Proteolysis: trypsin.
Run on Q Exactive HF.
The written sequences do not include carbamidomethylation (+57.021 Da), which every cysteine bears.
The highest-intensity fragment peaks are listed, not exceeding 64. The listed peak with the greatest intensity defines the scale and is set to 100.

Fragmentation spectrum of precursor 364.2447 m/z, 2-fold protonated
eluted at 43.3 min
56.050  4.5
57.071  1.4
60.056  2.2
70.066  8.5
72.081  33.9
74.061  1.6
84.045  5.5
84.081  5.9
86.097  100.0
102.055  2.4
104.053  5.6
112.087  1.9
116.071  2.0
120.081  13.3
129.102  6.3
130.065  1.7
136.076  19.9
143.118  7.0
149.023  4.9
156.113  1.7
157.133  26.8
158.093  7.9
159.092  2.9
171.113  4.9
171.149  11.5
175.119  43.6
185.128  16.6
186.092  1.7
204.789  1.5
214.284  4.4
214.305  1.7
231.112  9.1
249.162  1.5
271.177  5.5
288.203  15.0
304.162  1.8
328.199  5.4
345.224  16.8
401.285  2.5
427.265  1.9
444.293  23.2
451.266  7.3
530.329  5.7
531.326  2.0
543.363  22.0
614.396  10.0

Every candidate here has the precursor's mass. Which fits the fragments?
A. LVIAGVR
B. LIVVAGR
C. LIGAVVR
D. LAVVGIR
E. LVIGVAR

D - LAVVGIR. Looking at matched b and y ions, we get 2 for A, 2 for B, 3 for C, 7 for D and 3 for E.

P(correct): 99%
Peak assignments: 86.097 is imm. L/I | 175.119 is y1 | 72.081 is imm. V | 157.133 is a2 | 444.293 is y4 | 543.363 is y5 | 345.224 is y3 | 185.128 is b2 | 288.203 is y2 | 614.396 is y6 | 158.093 is y1-NH3 | 143.118 is int(AV-CO) | 271.177 is y2-NH3 | 328.199 is y3-NH3 | 171.113 is int(AV) | 112.087 is imm. R-NH3 | 427.265 is y4-NH3